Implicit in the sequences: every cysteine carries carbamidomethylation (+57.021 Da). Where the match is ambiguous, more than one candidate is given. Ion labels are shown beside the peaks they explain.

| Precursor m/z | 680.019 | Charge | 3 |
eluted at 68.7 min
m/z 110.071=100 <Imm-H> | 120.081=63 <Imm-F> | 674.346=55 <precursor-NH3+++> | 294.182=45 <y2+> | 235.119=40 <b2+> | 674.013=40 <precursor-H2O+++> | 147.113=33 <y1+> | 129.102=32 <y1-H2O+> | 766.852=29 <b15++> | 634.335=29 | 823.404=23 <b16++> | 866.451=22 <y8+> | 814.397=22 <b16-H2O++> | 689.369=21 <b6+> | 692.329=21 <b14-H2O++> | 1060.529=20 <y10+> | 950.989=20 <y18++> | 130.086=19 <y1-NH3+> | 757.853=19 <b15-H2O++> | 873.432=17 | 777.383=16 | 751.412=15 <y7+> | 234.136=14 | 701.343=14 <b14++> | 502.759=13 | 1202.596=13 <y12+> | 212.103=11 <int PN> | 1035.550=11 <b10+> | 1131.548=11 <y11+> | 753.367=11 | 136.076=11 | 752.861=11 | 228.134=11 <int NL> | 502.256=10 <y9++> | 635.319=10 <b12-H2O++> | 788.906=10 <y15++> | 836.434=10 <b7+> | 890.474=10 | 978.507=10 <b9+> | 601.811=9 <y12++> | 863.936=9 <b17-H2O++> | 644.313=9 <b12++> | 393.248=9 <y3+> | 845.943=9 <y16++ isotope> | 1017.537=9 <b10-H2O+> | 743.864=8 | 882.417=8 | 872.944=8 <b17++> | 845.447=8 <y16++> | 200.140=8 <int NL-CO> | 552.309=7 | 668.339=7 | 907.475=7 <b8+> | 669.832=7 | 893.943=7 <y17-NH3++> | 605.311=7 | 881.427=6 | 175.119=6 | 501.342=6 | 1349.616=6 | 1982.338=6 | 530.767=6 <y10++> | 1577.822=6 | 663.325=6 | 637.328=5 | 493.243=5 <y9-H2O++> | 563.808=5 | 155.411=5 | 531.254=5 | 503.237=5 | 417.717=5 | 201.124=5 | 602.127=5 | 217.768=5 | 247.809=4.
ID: HPNLNLFAAGHDGGMIVFK, secure
Modified residues: none
Monoisotopic mass: 2037.0255 Da
Share of listed intensity explained: 76%
Protein: Coatomer subunit alpha (Copa, Q8CIE6)
Residues: 300-318
Protein's organism: Mus musculus
Measured neutral mass: 2037.035 Da

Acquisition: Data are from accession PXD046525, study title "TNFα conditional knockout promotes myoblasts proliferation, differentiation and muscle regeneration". Taxonomy: Mus musculus. Recorded for this sample: material: primary myoblasts; genotype: floxed control (Tnf flox); time: 2 days differentiation; extract: cytoplasmic protein fraction. Proteolytic enzyme: trypsin. These are HCD spectra acquired on Orbitrap Exploris 480.